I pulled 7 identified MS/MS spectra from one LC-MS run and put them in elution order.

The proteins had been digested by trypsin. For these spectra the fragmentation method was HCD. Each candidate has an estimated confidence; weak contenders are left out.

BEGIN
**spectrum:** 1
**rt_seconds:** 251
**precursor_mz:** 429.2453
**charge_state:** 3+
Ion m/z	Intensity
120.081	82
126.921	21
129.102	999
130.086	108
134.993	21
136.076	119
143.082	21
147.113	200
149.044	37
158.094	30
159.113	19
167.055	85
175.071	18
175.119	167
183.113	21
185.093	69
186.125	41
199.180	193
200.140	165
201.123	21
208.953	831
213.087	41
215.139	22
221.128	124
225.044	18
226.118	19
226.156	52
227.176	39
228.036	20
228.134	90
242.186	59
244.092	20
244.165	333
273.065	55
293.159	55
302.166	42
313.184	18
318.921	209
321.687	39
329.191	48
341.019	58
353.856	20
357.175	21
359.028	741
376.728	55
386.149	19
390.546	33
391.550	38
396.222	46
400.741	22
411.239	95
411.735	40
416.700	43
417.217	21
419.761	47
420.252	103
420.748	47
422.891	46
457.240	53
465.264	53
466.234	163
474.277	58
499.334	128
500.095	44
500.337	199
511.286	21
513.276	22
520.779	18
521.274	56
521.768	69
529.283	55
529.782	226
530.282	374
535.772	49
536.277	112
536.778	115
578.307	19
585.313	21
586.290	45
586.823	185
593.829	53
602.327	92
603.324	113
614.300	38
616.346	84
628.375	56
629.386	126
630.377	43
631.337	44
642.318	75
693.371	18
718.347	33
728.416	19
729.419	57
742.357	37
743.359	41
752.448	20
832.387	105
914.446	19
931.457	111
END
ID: LLKVNDEGRNK [99%]
Modified residues: none
Calculated mass: 1284.7150 Da
Bonds covered: 8 of 10
Residues whose order the peaks leave open: G8-N10
Ions assigned: 129.102 is y(1)-H2O; 530.282 is y(9)²⁺; 147.113 is y(1); 199.180 is a(2); 586.823 is y(10)²⁺; 466.234 is y(8)²⁺; 603.324 is y(5); 931.457 is y(8); 130.086 is y(1)-NH3; 832.387 is y(7); 521.768 is y(9)-NH3²⁺; 474.277 is y(4); 521.274 is y(9)-H2O²⁺; 293.159 is y(5)-H2O²⁺; 457.240 is internal KVND; 586.290 is y(5)-NH3; 416.700 is y(7)²⁺; 302.166 is y(5)²⁺; 227.176 is b(2); 391.550 is y(10)³⁺; 718.347 is y(6); 585.313 is y(5)-H2O; 353.856 is y(9)³⁺; 578.307 is y(10)-NH3²⁺; 914.446 is y(8)-NH3

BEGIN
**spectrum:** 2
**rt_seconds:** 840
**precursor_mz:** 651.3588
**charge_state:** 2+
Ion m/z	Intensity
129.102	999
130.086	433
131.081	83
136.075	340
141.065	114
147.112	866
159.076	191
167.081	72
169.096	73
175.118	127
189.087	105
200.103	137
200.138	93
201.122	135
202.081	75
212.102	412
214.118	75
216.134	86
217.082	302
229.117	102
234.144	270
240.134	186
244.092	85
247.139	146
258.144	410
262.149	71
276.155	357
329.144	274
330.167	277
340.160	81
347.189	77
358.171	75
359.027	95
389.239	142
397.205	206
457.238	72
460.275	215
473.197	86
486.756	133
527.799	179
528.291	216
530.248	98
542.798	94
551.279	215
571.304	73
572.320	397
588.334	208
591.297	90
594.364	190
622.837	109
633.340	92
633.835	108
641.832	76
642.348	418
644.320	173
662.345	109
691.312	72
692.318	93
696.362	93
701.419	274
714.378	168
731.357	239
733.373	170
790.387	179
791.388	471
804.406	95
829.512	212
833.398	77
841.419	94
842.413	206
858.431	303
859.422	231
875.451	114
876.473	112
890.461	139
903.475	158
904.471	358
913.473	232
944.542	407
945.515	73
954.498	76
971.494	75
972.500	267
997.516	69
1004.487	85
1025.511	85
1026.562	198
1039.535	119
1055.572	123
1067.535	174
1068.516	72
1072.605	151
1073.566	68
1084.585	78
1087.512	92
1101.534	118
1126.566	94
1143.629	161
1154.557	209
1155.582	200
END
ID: GTAQDKIQALEK [99%]
Modified residues: none
Calculated mass: 1300.6987 Da
Bonds covered: 11 of 11
Residues whose order the peaks leave open: none
Ions assigned: 129.102 is y(1)-H2O; 147.112 is y(1); 130.086 is y(1)-NH3; 642.348 is precursor-H2O²⁺; 212.102 is b(3)-H2O; 258.144 is y(2)-H2O; 944.542 is y(8); 572.320 is y(10)²⁺; 276.155 is y(2); 701.419 is y(6); 913.473 is b(9); 528.291 is y(9)-NH3²⁺; 460.275 is y(4); 829.512 is y(7); 588.334 is y(5); 1026.562 is b(10); 159.076 is b(2); 527.799 is y(9)-H2O²⁺; 714.378 is b(7); 1143.629 is y(10); 1072.605 is y(9); 389.239 is y(3); 200.103 is internal AQ; 1055.572 is y(9)-NH3; 141.065 is b(2)-H2O; 622.837 is y(11)²⁺; 696.362 is b(7)-H2O; 473.197 is b(5); 244.092 is internal QD; 131.081 is a(2); 340.160 is b(4)-H2O; 358.171 is b(4); 571.304 is y(5)-NH3; 457.238 is b(9)²⁺

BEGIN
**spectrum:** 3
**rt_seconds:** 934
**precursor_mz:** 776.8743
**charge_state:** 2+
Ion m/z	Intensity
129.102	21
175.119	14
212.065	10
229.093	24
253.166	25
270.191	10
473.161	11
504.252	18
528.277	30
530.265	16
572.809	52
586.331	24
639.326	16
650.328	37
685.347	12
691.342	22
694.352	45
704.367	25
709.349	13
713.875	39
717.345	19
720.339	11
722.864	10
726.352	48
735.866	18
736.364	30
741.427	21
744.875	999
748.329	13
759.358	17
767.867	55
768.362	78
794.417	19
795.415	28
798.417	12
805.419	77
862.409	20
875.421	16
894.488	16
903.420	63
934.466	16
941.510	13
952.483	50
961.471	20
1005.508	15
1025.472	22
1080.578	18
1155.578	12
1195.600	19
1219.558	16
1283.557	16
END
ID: NNEDKFTSLGTGNR [99%]
Modified residues: none
Calculated mass: 1551.7277 Da
Bonds covered: 8 of 13
Residues whose order the peaks leave open: S8-L9, G10-N13
Ions assigned: 768.362 is precursor-NH3²⁺; 805.419 is y(8); 767.867 is precursor-H2O²⁺; 952.483 is y(9); 704.367 is y(7); 229.093 is b(2); 1195.600 is y(11); 1080.578 is y(10); 504.252 is y(5); 934.466 is y(9)-H2O; 175.119 is y(1); 748.329 is b(6); 473.161 is b(4); 212.065 is b(2)-NH3

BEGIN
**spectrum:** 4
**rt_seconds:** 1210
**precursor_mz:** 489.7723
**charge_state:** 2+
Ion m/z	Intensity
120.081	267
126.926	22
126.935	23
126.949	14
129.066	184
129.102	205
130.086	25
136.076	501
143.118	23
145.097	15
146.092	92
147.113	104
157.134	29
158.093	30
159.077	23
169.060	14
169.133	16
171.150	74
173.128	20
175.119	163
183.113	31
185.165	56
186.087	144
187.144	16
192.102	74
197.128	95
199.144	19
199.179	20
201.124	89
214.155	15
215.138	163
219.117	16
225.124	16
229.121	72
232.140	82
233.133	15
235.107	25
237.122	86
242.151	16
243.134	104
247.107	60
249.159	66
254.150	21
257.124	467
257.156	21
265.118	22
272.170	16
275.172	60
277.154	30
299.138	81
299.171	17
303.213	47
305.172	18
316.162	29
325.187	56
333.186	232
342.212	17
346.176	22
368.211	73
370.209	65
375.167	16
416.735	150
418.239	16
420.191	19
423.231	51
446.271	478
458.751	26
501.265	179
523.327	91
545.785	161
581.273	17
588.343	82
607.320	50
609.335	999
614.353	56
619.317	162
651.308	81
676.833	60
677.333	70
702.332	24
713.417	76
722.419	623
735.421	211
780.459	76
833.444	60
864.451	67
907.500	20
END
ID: AGQLYITGR [99%]
Modified residues: none
Calculated mass: 977.5294 Da
Bonds covered: 8 of 8
Residues whose order the peaks leave open: none
Ions assigned: 609.335 is y(5); 722.419 is y(6); 136.076 is immonium Y; 446.271 is y(4); 257.124 is b(3); 333.186 is y(3); 129.066 is b(2); 175.119 is y(1); 215.138 is internal IT; 416.735 is y(7)-H2O²⁺; 186.087 is internal GQ; 197.128 is internal IT-H2O; 232.140 is y(2); 249.159 is internal LY-CO; 370.209 is b(4); 833.444 is y(7)-NH3; 277.154 is internal LY; 158.093 is y(1)-NH3; 316.162 is y(3)-NH3; 159.077 is internal TG; 907.500 is y(8); 305.172 is y(5)²⁺; 299.171 is internal GQL; 342.212 is a(4); 187.144 is internal IT-CO; 242.151 is internal QL; 214.155 is internal QL-CO

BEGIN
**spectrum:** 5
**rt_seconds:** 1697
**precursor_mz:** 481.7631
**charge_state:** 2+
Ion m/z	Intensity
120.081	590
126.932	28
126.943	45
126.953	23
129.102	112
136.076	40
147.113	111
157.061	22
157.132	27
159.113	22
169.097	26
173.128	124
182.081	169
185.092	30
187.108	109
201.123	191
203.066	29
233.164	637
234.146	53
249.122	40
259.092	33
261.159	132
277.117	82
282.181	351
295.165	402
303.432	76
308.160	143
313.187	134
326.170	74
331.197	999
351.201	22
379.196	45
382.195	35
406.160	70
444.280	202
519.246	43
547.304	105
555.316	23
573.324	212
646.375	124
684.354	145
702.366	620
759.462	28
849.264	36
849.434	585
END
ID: IFEELPSK [99%]
Modified residues: none
Calculated mass: 961.5120 Da
Bonds covered: 7 of 7
Residues whose order the peaks leave open: none
Ions assigned: 331.197 is y(3); 233.164 is a(2); 702.366 is y(6); 120.081 is immonium F; 849.434 is y(7); 573.324 is y(5); 444.280 is y(4); 684.354 is y(6)-H2O; 313.187 is y(3)-H2O; 261.159 is b(2); 129.102 is y(1)-H2O; 147.113 is y(1); 277.117 is internal FE; 406.160 is internal FEE; 234.146 is y(2); 519.246 is b(4); 249.122 is internal FE-CO; 259.092 is internal EE; 185.092 is internal PS; 555.316 is y(5)-H2O

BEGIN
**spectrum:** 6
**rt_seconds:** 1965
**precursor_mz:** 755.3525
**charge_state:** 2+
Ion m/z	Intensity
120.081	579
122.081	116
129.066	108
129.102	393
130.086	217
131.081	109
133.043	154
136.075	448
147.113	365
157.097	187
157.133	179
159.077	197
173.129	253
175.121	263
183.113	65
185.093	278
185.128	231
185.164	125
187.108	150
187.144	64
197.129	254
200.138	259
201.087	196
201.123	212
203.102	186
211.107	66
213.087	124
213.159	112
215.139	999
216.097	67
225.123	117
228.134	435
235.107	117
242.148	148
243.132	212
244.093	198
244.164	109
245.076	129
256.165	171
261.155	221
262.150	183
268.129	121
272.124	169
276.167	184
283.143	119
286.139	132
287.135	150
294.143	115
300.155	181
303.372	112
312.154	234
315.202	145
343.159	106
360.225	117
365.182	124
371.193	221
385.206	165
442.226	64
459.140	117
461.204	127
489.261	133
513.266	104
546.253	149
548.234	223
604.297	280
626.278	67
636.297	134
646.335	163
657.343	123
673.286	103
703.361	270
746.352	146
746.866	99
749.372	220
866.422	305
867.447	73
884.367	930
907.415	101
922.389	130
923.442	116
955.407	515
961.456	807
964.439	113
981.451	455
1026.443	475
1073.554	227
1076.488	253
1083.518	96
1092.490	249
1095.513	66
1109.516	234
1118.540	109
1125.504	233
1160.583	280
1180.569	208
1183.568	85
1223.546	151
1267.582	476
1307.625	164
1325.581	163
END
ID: EISAQDYVDEVNK [90%]
Modified residues: none
Calculated mass: 1508.6995 Da
Bonds covered: 11 of 12
Residues whose order the peaks leave open: E1-I2
Ions assigned: 215.139 is a(2); 1267.582 is y(11); 981.451 is y(8); 136.075 is immonium Y; 129.102 is y(1)-H2O; 147.113 is y(1); 866.422 is y(7); 604.297 is y(5); 703.361 is y(6); 1092.490 is y(9)-NH3; 312.154 is b(3)-H2O; 1109.516 is y(9); 261.155 is y(2); 130.086 is y(1)-NH3; 243.132 is b(2); 1180.569 is y(10); 287.135 is internal SAQ; 546.253 is y(9)-H2O²⁺; 746.352 is precursor-H2O²⁺; 489.261 is y(4); 225.123 is b(2)-H2O; 360.225 is y(3); 964.439 is y(8)-NH3; 343.159 is internal EVN; 626.278 is b(6)-H2O

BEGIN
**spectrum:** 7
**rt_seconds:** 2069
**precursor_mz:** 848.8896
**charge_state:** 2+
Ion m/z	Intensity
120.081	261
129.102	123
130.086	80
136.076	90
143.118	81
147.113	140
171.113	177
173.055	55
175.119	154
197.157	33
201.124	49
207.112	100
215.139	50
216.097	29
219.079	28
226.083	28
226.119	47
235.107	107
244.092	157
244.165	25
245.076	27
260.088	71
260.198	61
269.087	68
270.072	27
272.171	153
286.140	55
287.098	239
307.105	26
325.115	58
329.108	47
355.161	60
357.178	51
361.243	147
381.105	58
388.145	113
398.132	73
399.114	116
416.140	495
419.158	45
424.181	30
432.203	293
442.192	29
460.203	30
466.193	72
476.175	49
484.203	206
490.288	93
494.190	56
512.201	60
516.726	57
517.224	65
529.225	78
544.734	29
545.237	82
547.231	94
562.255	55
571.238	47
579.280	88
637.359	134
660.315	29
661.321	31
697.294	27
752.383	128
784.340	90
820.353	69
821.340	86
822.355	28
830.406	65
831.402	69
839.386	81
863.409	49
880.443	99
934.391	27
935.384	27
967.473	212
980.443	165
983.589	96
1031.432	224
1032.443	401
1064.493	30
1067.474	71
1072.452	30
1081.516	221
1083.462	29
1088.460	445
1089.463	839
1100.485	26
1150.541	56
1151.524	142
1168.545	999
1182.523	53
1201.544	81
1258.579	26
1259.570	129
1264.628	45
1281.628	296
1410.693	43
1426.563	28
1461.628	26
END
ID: DGNEISNSQDFETLK [99%]
Modified residues: none
Calculated mass: 1695.7588 Da
Bonds covered: 13 of 14
Residues whose order the peaks leave open: D1-G2
Ions assigned: 1168.545 is y(10); 416.140 is b(4); 1281.628 is y(11); 120.081 is immonium F; 287.098 is b(3); 1081.516 is y(9); 967.473 is y(8); 244.092 is internal NE; 361.243 is y(3); 1151.524 is y(10)-NH3; 147.113 is y(1); 637.359 is y(5); 752.383 is y(6); 129.102 is y(1)-H2O; 399.114 is b(4)-NH3; 388.145 is a(4); 880.443 is y(7); 490.288 is y(4); 130.086 is y(1)-NH3; 529.225 is b(5); 398.132 is b(4)-H2O; 269.087 is b(3)-H2O; 260.198 is y(2); 512.201 is b(5)-NH3; 1150.541 is y(10)-H2O; 173.055 is b(2); 357.178 is internal NEI; 215.139 is internal TL; 201.124 is internal IS; 863.409 is y(7)-NH3; 1064.493 is y(9)-NH3; 216.097 is internal SQ; 226.083 is internal NE-H2O; 270.072 is b(3)-NH3
Looks chimeric with: FSSDGLGPNC(+57.02)LDC(+57.02)PR (2+), giving 175.119 is y(1); 235.107 is b(2); 272.171 is y(2); 432.203 is y(3); 494.190 is b(5); 547.231 is y(4); 660.315 is y(5); 934.391 is y(7); 1031.432 is y(8); 1088.460 is y(9); 1201.544 is y(10)